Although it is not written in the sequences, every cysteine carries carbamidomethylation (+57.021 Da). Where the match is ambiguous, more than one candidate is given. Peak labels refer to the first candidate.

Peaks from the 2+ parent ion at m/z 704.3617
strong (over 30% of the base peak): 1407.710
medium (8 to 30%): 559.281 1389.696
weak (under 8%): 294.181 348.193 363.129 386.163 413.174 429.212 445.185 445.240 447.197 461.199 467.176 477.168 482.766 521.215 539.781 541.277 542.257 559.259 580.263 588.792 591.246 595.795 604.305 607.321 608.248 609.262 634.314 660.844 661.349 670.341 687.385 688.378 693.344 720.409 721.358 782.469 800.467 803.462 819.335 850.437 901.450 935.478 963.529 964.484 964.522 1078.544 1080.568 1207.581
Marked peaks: 348.193 (y(3)+ +SNK), 445.240 (y(4)+ +P), 559.281 (y(5)+ +N), 687.385 (y(6)+ +K), 800.467 (y(7)+ +I), 963.529 (y(8)+ +Y), 1078.544 (y(9)+ +D), 539.781 (y(9)++), 1207.581 (y(10)+ +E), 604.305 (y(10)++), 660.844 (y(11)++ +L), 445.185 (b(4)+), 608.248 (b(5)+ +Y), 541.277 (y(5)-H2O+), 542.257 (y(5)-NH3+), 670.341 (y(6)-NH3+), 595.795 (y(10)-NH3++), 580.263 (a(5)+), 1407.710 (precursor+)
Assignment: SLEDYIKNPSNK
Confidence: 99%
Modified residues: none
Molecular formula: C61H98N16O22
Precursor error: +3.3 ppm
Bond coverage: 9 of 11
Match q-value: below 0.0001
Source protein: Tetratricopeptide repeat-containing protein (SAMN05444388_1117, A0A1M5T6F1)
Observed mass: 1406.709 Da

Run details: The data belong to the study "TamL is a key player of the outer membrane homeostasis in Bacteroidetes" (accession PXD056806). The sample under study is from Flavobacterium johnsoniae. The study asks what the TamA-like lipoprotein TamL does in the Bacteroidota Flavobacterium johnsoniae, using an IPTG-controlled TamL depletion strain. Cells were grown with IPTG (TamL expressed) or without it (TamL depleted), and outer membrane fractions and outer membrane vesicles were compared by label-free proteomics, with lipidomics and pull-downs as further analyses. Sample details: medium: CYE medium. The protein sample was treated with trypsin for digestion. The measurements were made on timsTOF Pro.